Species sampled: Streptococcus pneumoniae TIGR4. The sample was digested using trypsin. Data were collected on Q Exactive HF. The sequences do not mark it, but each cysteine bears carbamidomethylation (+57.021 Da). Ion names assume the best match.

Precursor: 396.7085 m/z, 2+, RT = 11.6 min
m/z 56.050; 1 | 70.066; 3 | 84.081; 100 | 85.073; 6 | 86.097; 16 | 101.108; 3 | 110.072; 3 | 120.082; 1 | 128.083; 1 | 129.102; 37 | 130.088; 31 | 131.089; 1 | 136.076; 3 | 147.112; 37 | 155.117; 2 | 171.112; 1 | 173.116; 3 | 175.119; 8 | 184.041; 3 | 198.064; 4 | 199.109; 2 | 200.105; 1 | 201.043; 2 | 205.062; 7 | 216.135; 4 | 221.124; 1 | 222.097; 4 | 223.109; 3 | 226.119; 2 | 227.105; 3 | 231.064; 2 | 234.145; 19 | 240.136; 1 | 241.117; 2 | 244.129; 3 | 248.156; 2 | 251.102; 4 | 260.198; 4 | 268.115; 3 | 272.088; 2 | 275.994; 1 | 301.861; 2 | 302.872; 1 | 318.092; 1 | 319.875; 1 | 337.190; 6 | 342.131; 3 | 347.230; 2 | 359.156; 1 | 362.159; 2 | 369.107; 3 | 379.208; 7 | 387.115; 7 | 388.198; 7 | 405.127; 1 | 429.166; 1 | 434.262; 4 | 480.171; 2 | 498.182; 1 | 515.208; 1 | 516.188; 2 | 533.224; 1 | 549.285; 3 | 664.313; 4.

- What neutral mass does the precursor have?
  That works out to 791.402 Da: (m/z − 1.00728) × 2.

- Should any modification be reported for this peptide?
  No.

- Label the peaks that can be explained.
  y(1) +K	147.112
y(2) +I	260.198
y(3) +S	347.230
y(4) +S	434.262
y(5) +D	549.285
y(6) +D	664.313
b(2) +KD	244.129
b(3) +D	359.156
b(5) +SS	533.224
y(1)-H2O	129.102
y(1)-NH3	130.088
b(2)-H2O	226.119
b(2)-NH3	227.105
b(3)-NH3	342.131
b(4)-NH3	429.166
b(5)-H2O	515.208
b(5)-NH3	516.188
a(1)	101.108
a(2)	216.135
prec-NH3++	388.198
int DDS	318.092
int DDSS	405.127
K-NH3 immonium	84.081
L/I immonium	86.097
y(1)-NH3 iso1	131.089

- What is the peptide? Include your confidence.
  KDDSSIK
Confidence: secure, 99%